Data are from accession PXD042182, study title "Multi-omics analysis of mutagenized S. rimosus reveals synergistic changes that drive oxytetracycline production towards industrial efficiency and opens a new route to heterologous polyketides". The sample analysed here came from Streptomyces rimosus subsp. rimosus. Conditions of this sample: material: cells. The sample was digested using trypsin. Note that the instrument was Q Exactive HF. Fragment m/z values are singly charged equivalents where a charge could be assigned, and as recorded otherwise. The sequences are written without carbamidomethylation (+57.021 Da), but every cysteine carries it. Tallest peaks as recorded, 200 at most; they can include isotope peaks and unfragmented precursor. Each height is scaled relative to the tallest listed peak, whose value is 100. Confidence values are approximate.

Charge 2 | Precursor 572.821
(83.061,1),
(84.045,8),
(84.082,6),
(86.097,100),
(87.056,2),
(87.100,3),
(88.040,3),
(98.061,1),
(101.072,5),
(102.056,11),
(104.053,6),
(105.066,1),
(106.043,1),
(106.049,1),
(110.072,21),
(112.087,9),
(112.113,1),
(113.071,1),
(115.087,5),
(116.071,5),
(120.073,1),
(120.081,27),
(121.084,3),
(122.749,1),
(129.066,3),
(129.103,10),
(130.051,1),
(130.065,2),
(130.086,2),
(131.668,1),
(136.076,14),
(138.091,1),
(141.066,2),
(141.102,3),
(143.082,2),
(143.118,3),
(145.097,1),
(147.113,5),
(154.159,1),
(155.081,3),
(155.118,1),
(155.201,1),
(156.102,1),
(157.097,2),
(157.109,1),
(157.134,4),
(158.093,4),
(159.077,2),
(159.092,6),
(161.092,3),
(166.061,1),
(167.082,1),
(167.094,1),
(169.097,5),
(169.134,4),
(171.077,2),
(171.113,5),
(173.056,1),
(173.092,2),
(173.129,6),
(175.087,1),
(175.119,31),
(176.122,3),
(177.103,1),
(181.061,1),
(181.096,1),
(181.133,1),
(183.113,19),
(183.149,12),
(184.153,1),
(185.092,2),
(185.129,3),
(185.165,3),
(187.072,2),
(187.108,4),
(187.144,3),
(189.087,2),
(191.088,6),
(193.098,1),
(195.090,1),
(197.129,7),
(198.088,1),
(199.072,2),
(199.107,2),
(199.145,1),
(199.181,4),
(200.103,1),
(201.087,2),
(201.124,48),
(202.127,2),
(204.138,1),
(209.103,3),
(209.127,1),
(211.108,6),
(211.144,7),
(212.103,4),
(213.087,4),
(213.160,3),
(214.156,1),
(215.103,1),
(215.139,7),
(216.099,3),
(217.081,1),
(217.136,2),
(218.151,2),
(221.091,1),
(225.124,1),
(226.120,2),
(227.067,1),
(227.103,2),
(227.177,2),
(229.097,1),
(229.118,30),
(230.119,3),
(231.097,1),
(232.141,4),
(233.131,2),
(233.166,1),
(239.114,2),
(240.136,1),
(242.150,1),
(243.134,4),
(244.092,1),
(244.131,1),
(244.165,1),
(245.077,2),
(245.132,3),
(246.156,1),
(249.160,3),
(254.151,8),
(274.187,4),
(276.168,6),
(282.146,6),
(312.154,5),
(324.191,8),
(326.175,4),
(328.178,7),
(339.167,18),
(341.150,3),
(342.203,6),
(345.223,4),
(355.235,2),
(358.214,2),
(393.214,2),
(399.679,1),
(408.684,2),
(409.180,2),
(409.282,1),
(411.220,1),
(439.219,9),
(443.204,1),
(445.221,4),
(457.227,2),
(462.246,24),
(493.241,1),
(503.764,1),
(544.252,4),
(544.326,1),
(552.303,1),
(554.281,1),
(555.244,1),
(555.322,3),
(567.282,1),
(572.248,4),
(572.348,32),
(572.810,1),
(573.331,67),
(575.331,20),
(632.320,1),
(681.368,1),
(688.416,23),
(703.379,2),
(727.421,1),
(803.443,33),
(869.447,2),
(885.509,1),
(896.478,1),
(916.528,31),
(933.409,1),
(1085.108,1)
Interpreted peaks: 175.119 -> y(1) +R, 276.168 -> y(2) +T, 462.246 -> y(3) +W, 575.331 -> y(4) +I, 688.416 -> y(5) +L, 803.443 -> y(6) +D, 916.528 -> y(7) +L, 229.118 -> b(2) +EV, 342.203 -> b(3) +L, 457.227 -> b(4) +D, 157.109 -> y(1)-H2O, 158.093 -> y(1)-NH3, 445.221 -> y(3)-NH3, 211.108 -> b(2)-H2O, 324.191 -> b(3)-H2O, 439.219 -> b(4)-H2O, 552.303 -> b(5)-H2O, 102.056 -> a(1), 201.124 -> a(2), 185.165 -> int. VL-CO, 199.181 -> int. LI-CO, 213.160 -> int. VL, 227.177 -> int. LI, 84.045 -> imm(E-H2O), 86.097 -> imm(L/I), 88.040 -> imm(D), 112.087 -> imm(R-NH3), 159.092 -> imm(W), 87.100 -> imm(L/I) iso1, 176.122 -> y(1) iso1, 202.127 -> a(2) iso1
Hits:
1) EVLDLIWTR (almost certain)
Calculated monoisotopic mass: 1143.6288 Da
Cleavages seen: 7 of 8
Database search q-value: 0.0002
From protein: Polyphosphate kinase (ppk, A0ABY3Z0C2)
Position in protein: 182-190
Organism: Streptomyces rimosus
Observed mass: 1143.627 Da